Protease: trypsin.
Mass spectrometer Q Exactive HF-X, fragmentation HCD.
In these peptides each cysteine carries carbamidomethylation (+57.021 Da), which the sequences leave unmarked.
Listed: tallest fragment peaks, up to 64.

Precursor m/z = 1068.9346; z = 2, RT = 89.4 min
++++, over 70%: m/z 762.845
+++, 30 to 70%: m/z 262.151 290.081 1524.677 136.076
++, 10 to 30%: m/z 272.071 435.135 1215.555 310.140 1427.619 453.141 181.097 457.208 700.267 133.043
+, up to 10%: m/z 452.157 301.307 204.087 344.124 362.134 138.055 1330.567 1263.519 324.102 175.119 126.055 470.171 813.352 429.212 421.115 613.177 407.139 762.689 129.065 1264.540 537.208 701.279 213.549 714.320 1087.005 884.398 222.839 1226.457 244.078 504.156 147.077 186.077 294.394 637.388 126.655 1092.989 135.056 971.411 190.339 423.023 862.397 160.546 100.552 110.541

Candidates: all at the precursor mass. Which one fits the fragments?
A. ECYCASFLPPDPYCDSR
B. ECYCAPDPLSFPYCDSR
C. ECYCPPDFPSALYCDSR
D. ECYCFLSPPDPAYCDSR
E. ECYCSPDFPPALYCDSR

C, that is, ECYCPPDFPSALYCDSR.

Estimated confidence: confident, 99%
Peak annotations:
y1 +R: 175.119
y2 +S: 262.151
y4 +CD: 537.208
y5 +Y: 700.267
y6 +L: 813.352
y7 +A: 884.398
y8 +S: 971.411
y10 +FP: 1215.555
y11 +D: 1330.567
y12 +P: 1427.619
y12++: 714.320
y13 +P: 1524.677
y13++: 762.845
b2 +EC: 290.081
b3 +Y: 453.141
b4 +C: 613.177
b2-H2O: 272.071
b3-H2O: 435.135
int PPD: 310.140
int CY: 324.102
int PPDF: 457.208
int CPPD: 470.171
immonium C(cam): 133.043
immonium Y: 136.076